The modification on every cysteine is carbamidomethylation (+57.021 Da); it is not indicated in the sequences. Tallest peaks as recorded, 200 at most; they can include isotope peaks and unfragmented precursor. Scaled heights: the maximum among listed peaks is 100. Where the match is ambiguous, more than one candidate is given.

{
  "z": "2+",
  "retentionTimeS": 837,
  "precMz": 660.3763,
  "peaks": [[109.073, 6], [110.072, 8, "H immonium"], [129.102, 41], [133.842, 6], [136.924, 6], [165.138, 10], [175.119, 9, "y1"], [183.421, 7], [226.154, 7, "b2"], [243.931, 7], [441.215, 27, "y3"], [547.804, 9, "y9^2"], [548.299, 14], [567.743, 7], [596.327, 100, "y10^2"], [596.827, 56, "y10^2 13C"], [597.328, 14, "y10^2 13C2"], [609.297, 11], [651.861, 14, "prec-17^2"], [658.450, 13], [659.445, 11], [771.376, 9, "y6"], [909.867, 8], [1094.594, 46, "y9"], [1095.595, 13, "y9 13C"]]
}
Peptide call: KPPLISKDHER [99%]
Chemical formula: C58H98N18O17
Calculated monoisotopic mass: 1318.7357 Da
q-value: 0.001
Order not fixed by the main ion series: P3-I5, S6-D8, H9-E10

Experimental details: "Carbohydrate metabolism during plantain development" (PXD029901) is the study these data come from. The sample originates from Musa AAB Group. The sample: material: fruit pulp; extract: phenol extraction, ammonium acetate precipitation, tryptic digest. The protein sample was treated with trypsin for digestion. For these measurements the instrument was Q Exactive.